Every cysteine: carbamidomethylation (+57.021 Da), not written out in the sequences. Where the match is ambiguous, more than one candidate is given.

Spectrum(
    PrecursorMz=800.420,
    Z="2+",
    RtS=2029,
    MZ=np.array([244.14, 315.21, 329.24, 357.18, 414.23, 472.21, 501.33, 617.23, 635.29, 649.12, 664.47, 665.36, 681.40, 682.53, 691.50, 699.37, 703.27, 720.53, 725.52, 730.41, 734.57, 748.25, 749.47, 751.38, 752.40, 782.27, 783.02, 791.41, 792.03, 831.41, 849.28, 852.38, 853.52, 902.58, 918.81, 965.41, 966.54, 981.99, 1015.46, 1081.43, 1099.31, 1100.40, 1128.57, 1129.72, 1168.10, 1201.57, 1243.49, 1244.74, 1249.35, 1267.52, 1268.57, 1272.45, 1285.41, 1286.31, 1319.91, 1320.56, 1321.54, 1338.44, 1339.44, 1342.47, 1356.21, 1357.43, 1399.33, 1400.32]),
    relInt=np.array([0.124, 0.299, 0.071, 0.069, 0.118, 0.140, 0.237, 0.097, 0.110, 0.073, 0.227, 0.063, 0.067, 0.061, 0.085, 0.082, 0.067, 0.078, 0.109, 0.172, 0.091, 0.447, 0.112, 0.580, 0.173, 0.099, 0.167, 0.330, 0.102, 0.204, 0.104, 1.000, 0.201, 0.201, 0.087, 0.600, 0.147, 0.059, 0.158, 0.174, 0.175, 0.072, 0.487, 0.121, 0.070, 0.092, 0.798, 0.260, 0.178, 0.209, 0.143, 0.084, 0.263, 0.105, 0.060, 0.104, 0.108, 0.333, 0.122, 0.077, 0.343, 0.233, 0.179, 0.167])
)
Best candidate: VTGVDYLTSYSVAPK
Certainty: 0.99
Other possibilities: -
PTMs: none
Chemical formula: C73H114N16O24
Monoisotopic mass: 1598.8192 Da
Intensity explained: 71%
Peak labels: 852.38 y8, 1243.49 y11, 965.41 y9, 751.38 y7, 1128.57 y10, 748.25 b7, 1338.44 b13-H2O, 791.41 precursor-H2O 2+, 315.21 y3, 1285.41 b12, 501.33 y5, 664.47 y6, 1267.52 b12-H2O, 831.41 b8-H2O, 853.52 y8 13C, 1099.31 b10, 1081.43 b10-H2O, 752.40 y7 13C, 730.41 b7-H2O, 966.54 y9 13C, 1268.57 b12-H2O 13C, 472.21 b5, 244.14 y2, 1339.44 b13-H2O 13C, 1129.72 y10 13C, 414.23 y4, 635.29 b6, 1286.31 b12 13C, 849.28 b8, 617.23 b6-H2O, 1342.47 y12, 1100.40 b10 13C, 329.24 a4, 357.18 b4, 665.36 y6 13C

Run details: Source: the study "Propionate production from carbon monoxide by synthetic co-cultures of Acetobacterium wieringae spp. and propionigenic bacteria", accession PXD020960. Species in the dataset: Acetobacterium wieringae and Anaerotignum neopropionicum DSM 3847. Conditions of this sample: strain: Acetobacterium wieringae strain JM + Anaerotignum neopropionicum DSM 3847; material: cell pellet; treatment: carbon monoxide with 20 mM acetate; medium: basal medium with 1 mM formate, 0.1 g/L yeast extract, 20 mM acetate, CO/N2/CO2 (50:30:20) headspace; time: day 15; extract: SDS lysate, in-gel trypsin digest; fraction: gel slice 2. The protein sample was treated with trypsin for digestion. Mass spectrometer LTQ Orbitrap, fragmentation CID. Expect fragment mass errors of up to 0.5 m/z.